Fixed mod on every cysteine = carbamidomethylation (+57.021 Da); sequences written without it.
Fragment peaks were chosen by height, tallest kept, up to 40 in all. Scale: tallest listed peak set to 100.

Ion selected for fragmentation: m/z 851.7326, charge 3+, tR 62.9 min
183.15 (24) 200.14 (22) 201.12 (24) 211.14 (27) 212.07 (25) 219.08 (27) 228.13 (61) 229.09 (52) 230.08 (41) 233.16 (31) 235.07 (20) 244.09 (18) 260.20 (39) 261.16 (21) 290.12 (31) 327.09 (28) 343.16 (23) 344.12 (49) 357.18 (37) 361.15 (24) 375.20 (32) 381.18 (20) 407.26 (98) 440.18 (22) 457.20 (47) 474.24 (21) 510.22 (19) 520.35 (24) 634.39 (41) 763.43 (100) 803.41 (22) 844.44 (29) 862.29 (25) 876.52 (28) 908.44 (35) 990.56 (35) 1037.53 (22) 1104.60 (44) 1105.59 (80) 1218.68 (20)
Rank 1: M[Oxidation]SDDNNSVLNNDIN[Deamidated]NIENIFIK
Certainty: very low
Also possible: M[Oxidation]SDDNN[Deamidated]SVLNNDINNIENIFIK (very low); M[Oxidation]SDDN[Deamidated]NSVLNNDINNIENIFIK (very low); M[Oxidation]SDDNNSVLNN[Deamidated]DINNIENIFIK (very low)
Too few site-determining ions to place the modification firmly.
Neutral mass: 2552.176 Da
Labelled peaks, assuming the first: {"b2": 235.07, "y2": 260.20, "internal NDI": 343.16, "internal DNN": 344.12, "internal NIE": 357.18, "internal NIF": 375.20, "y3": 407.26, "internal LNND": 457.20, "y4": 520.35, "y5": 634.39, "y6": 763.43, "b8-NH3": 862.29, "y7": 876.52, "y8": 990.56, "y9": 1105.59, "y10": 1218.68}

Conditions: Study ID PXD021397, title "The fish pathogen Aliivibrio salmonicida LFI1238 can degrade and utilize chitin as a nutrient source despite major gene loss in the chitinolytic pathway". Species sampled: Aliivibrio salmonicida LFI1238. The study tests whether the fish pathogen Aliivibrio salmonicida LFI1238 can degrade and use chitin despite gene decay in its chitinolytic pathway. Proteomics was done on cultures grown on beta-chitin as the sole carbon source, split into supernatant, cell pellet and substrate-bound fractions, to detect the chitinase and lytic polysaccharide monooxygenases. Sample conditions: strain: LFI1238; medium: minimal medium with 1% beta-chitin as sole carbon source; time: mid-exponential phase. The proteins were cleaved with trypsin. Measured on Q Exactive (HCD).